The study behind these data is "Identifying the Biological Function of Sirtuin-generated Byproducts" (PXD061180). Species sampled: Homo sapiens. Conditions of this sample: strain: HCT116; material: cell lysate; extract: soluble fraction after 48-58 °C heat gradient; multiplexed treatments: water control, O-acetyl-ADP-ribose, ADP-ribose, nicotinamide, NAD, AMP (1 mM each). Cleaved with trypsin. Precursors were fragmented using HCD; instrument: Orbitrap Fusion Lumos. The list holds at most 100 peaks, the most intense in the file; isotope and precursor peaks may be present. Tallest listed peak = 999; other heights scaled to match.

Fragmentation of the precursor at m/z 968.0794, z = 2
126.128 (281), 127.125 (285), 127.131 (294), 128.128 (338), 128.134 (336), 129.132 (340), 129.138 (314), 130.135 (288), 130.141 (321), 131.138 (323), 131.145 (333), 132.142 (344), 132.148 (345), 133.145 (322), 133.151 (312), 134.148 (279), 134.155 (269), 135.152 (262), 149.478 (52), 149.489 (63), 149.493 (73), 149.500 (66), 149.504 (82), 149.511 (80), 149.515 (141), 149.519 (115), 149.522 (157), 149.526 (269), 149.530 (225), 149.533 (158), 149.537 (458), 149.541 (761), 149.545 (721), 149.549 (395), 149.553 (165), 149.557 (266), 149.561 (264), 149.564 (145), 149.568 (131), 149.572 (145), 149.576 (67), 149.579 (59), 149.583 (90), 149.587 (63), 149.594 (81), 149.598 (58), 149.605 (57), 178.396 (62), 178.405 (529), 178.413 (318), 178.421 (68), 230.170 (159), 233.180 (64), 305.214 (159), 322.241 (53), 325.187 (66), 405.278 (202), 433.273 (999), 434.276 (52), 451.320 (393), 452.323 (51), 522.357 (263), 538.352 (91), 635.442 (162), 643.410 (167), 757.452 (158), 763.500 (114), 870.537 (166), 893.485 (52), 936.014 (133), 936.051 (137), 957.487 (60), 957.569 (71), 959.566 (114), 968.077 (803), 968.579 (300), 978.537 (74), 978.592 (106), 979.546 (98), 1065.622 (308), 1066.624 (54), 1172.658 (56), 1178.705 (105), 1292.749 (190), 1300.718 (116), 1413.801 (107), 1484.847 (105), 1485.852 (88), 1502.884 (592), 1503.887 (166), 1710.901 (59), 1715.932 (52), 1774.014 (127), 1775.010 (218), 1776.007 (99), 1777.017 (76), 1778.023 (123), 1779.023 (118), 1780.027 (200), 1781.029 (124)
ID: [TMTpro]-QPINISSQQLAK[TMTpro], 99%
Chemical formula: C73[13C]14H149N19[15N]4O25
Monoisotopic mass: 1934.1446 Da
Mass error: -0.2 ppm
Cleavages seen: 9 of 11
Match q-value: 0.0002
Peak labels: b1 = 433.273, parent^2+ = 968.077, y11 = 1502.884, y1 = 451.320, reporter = 132.148, reporter = 132.142, reporter = 129.132, reporter = 128.128, reporter = 128.134, reporter = 131.145, reporter = 131.138, reporter = 133.145, reporter = 130.141, reporter = 129.138, reporter = 133.151, y7 = 1065.622, parent^2+ isotope = 968.579, reporter = 127.131, reporter = 130.135, reporter = 127.125, reporter = 126.128, reporter = 134.148, reporter = 134.155, y2 = 522.357, reporter = 135.152, a1 = 405.278, y9 = 1292.749, b3 = 643.410, b5 = 870.537, y11 isotope = 1503.887, y3 = 635.442, whole tag = 305.214, b4 = 757.452, b9 = 1300.718, y4 = 763.500, parent-17^2+ = 959.566, b10 = 1413.801, y6 = 978.592, y8 = 1178.705, b11 = 1484.847, b11 isotope = 1485.852, b6 = 957.569, int. PIN = 325.187, b8 = 1172.658, y7 isotope = 1066.624, b1 isotope = 434.276, y1 isotope = 452.323